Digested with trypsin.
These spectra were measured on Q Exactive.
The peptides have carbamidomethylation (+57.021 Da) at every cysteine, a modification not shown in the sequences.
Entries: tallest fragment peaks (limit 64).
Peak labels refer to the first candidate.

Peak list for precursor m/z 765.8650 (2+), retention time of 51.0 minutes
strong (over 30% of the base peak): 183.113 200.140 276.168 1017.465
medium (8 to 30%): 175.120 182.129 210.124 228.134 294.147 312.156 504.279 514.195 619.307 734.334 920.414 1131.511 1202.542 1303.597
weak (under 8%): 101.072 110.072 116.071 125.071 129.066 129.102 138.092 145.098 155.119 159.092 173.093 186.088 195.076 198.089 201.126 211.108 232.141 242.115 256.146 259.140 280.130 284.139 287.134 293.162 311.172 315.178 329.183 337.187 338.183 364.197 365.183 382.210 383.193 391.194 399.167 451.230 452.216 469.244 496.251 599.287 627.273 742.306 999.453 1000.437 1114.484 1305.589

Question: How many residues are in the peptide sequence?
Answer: 13 residues.

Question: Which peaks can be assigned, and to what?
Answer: 175.120 -> y1 +R | 276.168 -> y2 +T | 391.194 -> y3 +D | 504.279 -> y4 +I | 619.307 -> y5 +D | 734.334 -> y6 +D | 920.414 -> y7 +W | 1017.465 -> y8 +P | 1131.511 -> y9 +N | 1202.542 -> y10 +A | 1303.597 -> y11 +T | 228.134 -> b2 +QV | 329.183 -> b3 +T | 259.140 -> y2-NH3 | 999.453 -> y8-H2O | 1000.437 -> y8-NH3 | 1114.484 -> y9-NH3 | 210.124 -> b2-H2O | 211.108 -> b2-NH3 | 311.172 -> b3-H2O | 312.156 -> b3-NH3 | 382.210 -> b4-H2O | 383.193 -> b4-NH3 | 496.251 -> b5-H2O | 101.072 -> a1 | 200.140 -> a2 | 145.098 -> int. TA-CO | 173.093 -> int. TA | 183.113 -> int. VT-H2O | 186.088 -> int. AN | 201.126 -> int. VT | 256.146 -> int. PW-CO | 284.139 -> int. PW | 287.134 -> int. TAN | 399.167 -> int. PWD | 514.195 -> int. PWDD | 742.306 -> int. PWDDID | 159.092 -> imm W

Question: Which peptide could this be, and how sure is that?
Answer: QVTANPWDDIDTR
Posterior probability: 99%

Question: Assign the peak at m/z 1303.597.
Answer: m/z 1303.597 is due to y11, that is, the last 11 residues (TANPWDDIDTR), charge 1+.

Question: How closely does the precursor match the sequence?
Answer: m/z calculated: 765.8628. Resulting error: +2.9 ppm.